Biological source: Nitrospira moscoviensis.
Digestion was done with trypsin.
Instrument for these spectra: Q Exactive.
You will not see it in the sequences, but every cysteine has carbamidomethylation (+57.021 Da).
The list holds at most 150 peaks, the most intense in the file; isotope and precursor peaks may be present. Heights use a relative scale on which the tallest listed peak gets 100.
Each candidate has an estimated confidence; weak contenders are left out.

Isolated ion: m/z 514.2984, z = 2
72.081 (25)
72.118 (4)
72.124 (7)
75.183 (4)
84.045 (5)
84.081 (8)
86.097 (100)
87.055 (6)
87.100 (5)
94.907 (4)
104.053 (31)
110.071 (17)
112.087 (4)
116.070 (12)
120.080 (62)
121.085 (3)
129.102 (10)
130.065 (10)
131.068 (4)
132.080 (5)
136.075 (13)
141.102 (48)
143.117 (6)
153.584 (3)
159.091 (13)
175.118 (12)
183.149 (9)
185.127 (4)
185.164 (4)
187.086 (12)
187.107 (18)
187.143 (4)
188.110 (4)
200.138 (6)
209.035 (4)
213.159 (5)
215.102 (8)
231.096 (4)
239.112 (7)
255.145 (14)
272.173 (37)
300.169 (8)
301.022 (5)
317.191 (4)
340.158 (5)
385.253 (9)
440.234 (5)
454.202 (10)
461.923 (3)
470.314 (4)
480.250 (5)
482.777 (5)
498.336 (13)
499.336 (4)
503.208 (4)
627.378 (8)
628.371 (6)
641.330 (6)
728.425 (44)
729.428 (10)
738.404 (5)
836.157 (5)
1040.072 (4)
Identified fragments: [(175.118, "y_1"), (272.173, "y_2"), (385.253, "y_3"), (498.336, "y_4"), (627.378, "y_5"), (728.425, "y_6"), (300.169, "b_2"), (255.145, "y_2-NH3"), (84.045, "Imm-E-H2O"), (86.097, "Imm-L/I"), (112.087, "Imm-R-NH3"), (159.091, "Imm-W"), (87.100, "Imm-L/I 13C"), (499.336, "y_4 13C"), (729.428, "y_6 13C")]
Possible sequences: {"LWTEILPR": "confident"}
Molecular formula: C49H78N12O12; Theoretical neutral mass: 1026.5862 Da; Explained intensity: 39%; Bonds covered: 6 of 7; Source protein: Tetratricopeptide repeat protein (NITMOv2_1818, A0A0K2GBB6); Location: 435-442; Taxon: Nitrospira moscoviensis; Order not shown by the fragments: L1-W2